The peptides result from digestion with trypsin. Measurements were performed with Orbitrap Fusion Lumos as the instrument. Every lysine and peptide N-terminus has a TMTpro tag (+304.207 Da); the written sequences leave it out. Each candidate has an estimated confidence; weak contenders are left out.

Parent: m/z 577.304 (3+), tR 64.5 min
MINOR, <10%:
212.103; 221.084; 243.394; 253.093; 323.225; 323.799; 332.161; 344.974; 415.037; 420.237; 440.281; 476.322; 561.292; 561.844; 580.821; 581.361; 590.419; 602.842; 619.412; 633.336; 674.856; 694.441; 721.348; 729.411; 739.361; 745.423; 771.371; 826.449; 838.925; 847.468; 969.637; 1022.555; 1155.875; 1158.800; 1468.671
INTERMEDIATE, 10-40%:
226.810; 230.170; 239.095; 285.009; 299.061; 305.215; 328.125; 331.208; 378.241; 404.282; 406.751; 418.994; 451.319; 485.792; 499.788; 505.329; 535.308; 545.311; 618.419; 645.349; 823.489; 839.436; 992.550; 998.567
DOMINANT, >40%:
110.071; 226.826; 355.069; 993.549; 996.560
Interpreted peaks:
| m/z | ion |
|---|---|
| 328.13 | y3 |
| 404.28 | b1 |
| 505.33 | b2 |
| 618.42 | b3 |
| 378.24 | b4++ |
| 406.75 | b5++ |
| 998.57 | b6 |
| 499.79 | b6++ |
| 535.31 | b7++ |
| 645.35 | b9++ |
| 212.10 | y4-H2O++ |
| 590.42 | a3 |
| 110.07 | immonium H |
| 305.22 | whole tag |
Best hit: VTIHGWAYGIHDG
How sure: 99%
Close rivals: n/a
Theoretical neutral mass: 1728.8908 Da
Cleavages seen: 9 of 12
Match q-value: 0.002
Precursor neutral mass: 1728.890 Da
Termini: one end was not made by the enzyme